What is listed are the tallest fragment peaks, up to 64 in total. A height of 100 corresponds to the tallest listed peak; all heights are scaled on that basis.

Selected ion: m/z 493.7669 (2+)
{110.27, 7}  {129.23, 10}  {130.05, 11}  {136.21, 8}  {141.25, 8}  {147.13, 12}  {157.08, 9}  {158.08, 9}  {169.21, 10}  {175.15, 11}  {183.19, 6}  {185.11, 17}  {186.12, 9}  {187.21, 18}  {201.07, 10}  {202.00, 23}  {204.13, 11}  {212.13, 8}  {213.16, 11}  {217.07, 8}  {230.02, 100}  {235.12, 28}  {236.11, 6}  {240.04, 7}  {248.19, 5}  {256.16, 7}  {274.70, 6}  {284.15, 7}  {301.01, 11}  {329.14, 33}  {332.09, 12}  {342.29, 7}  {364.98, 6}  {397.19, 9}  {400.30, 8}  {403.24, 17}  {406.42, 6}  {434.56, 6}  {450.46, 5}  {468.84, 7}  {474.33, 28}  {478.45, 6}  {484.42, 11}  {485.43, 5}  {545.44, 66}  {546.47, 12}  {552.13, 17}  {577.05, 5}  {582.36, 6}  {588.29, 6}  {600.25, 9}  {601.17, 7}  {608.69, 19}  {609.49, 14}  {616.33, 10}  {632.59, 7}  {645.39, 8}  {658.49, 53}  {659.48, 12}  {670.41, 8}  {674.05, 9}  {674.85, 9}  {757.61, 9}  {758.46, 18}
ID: DNVLAAAGAGK (0.99)
Calculated mass: 985.5193 Da; Precursor mass error: -0.0 ppm; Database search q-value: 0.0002; Order not fixed by the main ion series: D1-N2, G8-A9
Ions assigned: y1-NH3 at 130.05, y1 at 147.13, y2-NH3 at 187.21, a2 at 202.00, y2 at 204.13, b2-H2O at 212.13, b2-NH3 at 213.16, b2 at 230.02, a3 at 301.01, b3 at 329.14, y4 at 332.09, y5 at 403.24, y6 at 474.33, y7 at 545.44, y7 isotope at 546.47, y8 at 658.49, y8 isotope at 659.48, y9 at 757.61

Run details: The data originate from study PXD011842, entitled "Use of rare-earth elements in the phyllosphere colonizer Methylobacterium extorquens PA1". The sample originates from Methylorubrum extorquens PA1. Protease: trypsin. These are HCD spectra acquired on Orbitrap Fusion. Expect fragment mass errors of up to 0.5 m/z.